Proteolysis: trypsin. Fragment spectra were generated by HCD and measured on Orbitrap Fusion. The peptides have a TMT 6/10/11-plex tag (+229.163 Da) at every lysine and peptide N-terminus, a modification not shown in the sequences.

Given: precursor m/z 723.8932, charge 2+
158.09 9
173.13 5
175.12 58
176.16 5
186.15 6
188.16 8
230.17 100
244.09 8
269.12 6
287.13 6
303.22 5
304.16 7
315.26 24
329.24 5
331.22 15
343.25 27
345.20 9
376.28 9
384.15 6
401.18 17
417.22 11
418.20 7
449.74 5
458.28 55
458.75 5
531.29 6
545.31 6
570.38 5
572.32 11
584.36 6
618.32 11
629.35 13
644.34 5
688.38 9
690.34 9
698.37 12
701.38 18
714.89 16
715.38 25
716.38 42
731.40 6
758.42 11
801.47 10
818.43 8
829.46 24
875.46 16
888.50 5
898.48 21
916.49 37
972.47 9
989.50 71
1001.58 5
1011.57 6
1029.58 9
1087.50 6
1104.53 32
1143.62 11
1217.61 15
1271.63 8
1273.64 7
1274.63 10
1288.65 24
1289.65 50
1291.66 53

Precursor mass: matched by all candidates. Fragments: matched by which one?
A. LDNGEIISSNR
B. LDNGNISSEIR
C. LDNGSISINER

Answer: C

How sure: 99%
Labelled peaks: 158.09: y1-NH3 | 175.12: y1 | 230.17: cleaved tag | 244.09: int(NE) | 287.13: y2-NH3 | 304.16: y2 | 315.26: a1 | 343.25: b1 | 401.18: y3-NH3 | 418.20: y3 | 458.28: b2 | 531.29: y4 | 572.32: b3 | 618.32: y5 | 629.35: b4 | 688.38: a5 | 698.37: b5-H2O | 714.89: precursor-H2O++ | 715.38: precursor-NH3++ | 716.38: b5 | 731.40: y6 | 801.47: a6 | 818.43: y7 | 829.46: b6 | 875.46: y8 | 888.50: a7 | 898.48: b7-H2O | 916.49: b7 | 972.47: y9-NH3 | 989.50: y9 | 1001.58: a8 | 1011.57: b8-H2O | 1029.58: b8 | 1087.50: y10-NH3 | 1104.53: y10 | 1143.62: b9